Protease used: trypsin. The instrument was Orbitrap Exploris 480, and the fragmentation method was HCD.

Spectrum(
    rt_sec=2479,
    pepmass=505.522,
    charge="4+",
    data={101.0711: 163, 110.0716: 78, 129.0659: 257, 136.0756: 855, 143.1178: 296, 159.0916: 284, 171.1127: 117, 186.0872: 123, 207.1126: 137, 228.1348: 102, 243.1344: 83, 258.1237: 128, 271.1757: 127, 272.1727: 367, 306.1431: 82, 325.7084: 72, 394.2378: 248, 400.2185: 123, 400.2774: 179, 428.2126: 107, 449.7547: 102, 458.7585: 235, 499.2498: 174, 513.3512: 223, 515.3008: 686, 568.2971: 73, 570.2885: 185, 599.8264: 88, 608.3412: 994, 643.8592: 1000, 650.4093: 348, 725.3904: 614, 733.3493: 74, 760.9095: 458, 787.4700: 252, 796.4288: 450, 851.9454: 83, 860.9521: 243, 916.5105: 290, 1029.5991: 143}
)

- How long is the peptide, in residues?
  Its length is 18 residues.

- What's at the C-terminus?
  R, arginine.

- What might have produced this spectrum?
  AGGLEAAYAWIEHHLKPR (very high)

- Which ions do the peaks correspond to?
  101.0711 [a2]; 110.0716 [imm(H)]; 129.0659 [b2]; 136.0756 [imm(Y)]; 143.1178 [int. GL-CO]; 159.0916 [imm(W)]; 171.1127 [int. GL]; 186.0872 [b3]; 228.1348 [int. GGL]; 243.1344 [int. LE]; 258.1237 [int. AW]; 272.1727 [y2]; 306.1431 [int. AAY]; 325.7084 [y5^2]; 394.2378 [y6^2]; 400.2185 [a5]; 428.2126 [b5]; 449.7547 [y7-H2O^2]; 458.7585 [y7^2]; 499.2498 [b6]; 513.3512 [y4]; 515.3008 [y8^2]; 570.2885 [b7]; 599.8264 [y9-NH3^2]; 608.3412 [y9^2]; 643.8592 [y10^2]; 650.4093 [y5]; 725.3904 [y11^2]; 733.3493 [b8]; 760.9095 [y12^2]; 787.4700 [y6]; 796.4288 [y13^2]; 851.9454 [y14-H2O^2]; 860.9521 [y14^2]; 916.5105 [y7]; 1029.5991 [y8]